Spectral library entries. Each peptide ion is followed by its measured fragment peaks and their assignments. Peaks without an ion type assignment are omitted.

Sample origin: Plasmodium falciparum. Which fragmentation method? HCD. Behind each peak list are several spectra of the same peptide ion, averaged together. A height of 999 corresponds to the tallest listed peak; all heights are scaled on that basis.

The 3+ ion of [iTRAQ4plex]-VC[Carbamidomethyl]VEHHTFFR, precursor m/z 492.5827
110.071	452	immonium H
145.108	119	cleaved tag
158.092	66	y1-NH3
175.119	140	y1
216.182	31	a1
221.103	51	internal HT-H2O
232.111	36	internal C[Carbamidomethyl]V-CO
239.114	56	internal HT
244.177	48	b1
260.107	38	internal C[Carbamidomethyl]V
275.125	46	internal HH
305.161	68	y2-NH3
322.187	61	y2
345.179	165	y5-H2O++
354.185	74	y5++
376.213	33	a2
385.193	39	b5++
389.149	31	internal C[Carbamidomethyl]VE
404.209	176	b2
413.710	53	y6-H2O++
422.715	40	y6++
452.228	27	y3-NH3
453.723	32	b6++
469.256	271	y3
475.281	80	a3
486.579	286	p-H2O+++
495.240	48	b7-H2O++
503.277	213	b3
552.293	62	y4-H2O
570.304	999	y4
604.325	88	a4
607.779	40	y9-H2O++
616.784	52	y9++
632.320	780	b4
689.356	161	y5-H2O
690.350	69	y5-H2O iso1
707.362	363	y5
741.383	102	a5
769.378	168	b5
844.422	54	y6
973.464	29	y7
P(correct): 99%

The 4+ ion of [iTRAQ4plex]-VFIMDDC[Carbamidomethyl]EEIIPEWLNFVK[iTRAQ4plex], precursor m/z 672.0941
133.043	117	immonium C(cam)
145.108	127	cleaved tag
159.092	564	immonium W
199.108	278	internal PE-CO
215.139	137	internal EI-CO
216.182	49	a1
227.103	578	internal PE
228.134	84	internal LN
231.061	72	internal DD
234.124	112	internal NF-CO
241.082	94	internal EE-H2O
243.134	100	internal EI
244.177	123	b1
259.093	203	internal EE
262.119	57	internal NF
272.176	77	internal WL-CO
290.081	79	internal C[Carbamidomethyl]E
291.215	999	y1
300.171	44	internal WL
340.187	51	internal IPE
362.102	52	internal MDD
372.177	45	internal EEI
390.284	679	y2
391.247	376	b2
413.182	347	internal PEW
419.124	58	internal C[Carbamidomethyl]EE
476.335	137	a3
504.331	720	b3
526.266	111	internal IPEW
537.352	353	y3
588.831	162	y8++
634.370	143	y4-NH3
635.372	310	b4
640.308	54	internal PEWLN
651.396	526	y4
747.454	53	y5-NH3
750.399	311	b5
764.481	200	y5
865.426	358	b6
950.560	134	y6
1025.457	100	b7
1079.601	46	y7
1154.497	106	b8
1176.654	125	y8
1283.542	196	b9
P(correct): 99%

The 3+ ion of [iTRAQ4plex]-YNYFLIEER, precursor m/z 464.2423
102.055	118	immonium E
136.076	999	immonium Y
145.109	436	cleaved tag
158.093	327	y1-NH3
175.120	954	y1
199.181	238	internal LI-CO
215.140	159	internal IE-CO
227.177	109	internal LI
243.135	133	internal IE
280.180	84	a1
287.136	174	y2-NH3
304.163	942	y2
308.175	359	b1
394.224	75	a2
415.196	126	y3-H2O
416.178	80	y3-NH3
422.218	974	b2
433.207	694	y3
546.291	902	y4
557.287	952	a3
585.282	970	b3
659.376	572	y5
704.357	157	a4
732.352	198	b4
P(correct): 99%

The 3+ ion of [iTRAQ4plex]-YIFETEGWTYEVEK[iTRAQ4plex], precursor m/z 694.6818
102.055	145	immonium E
136.077	685	immonium Y
145.109	237	cleaved tag
159.093	799	immonium W
187.073	40	internal EG
201.125	86	internal EV-CO
213.089	59	internal ET-H2O
216.115	71	internal GW-CO
229.120	56	internal EV
231.099	37	internal ET
237.125	294	internal TY-CO
244.109	70	internal GW
265.120	206	internal TY
280.181	65	a1
291.217	999	y1
293.115	133	internal YE
308.176	350	b1
393.265	44	a2
394.163	49	internal TYE
402.250	248	y2-H2O
420.261	547	y2
519.330	504	y3
540.335	110	a3
568.330	277	b3
630.362	140	y4-H2O
648.374	331	y4
669.378	50	a4
697.373	357	b4
780.412	157	b5-H2O
798.422	100	b5
811.438	229	y5
909.455	66	b6-H2O
912.488	122	y6
927.465	82	b6
984.487	166	b7
P(correct): 99%

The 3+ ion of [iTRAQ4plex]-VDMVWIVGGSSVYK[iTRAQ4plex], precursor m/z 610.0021
129.103	188	internal VG-CO
136.076	435	immonium Y
145.061	98	internal GS
145.109	315	cleaved tag
157.098	121	internal VG
159.092	440	immonium W
159.113	79	internal SV-CO
169.098	36	internal SV-H2O
184.073	38	internal GGS-H2O
187.108	40	internal SV
202.083	42	internal GGS
214.120	47	internal VGG
244.179	57	b1
291.216	999	y1
359.207	319	b2
454.281	875	y2
462.253	89	a3
490.248	566	b3
553.350	163	y3
561.321	102	a4
589.317	960	b4
640.382	122	y4
727.414	57	y5
747.403	87	a5
775.397	354	b5
784.433	82	y6
823.448	44	y7-H2O
841.458	266	y7
888.481	115	b6
940.528	72	y8
P(correct): 99%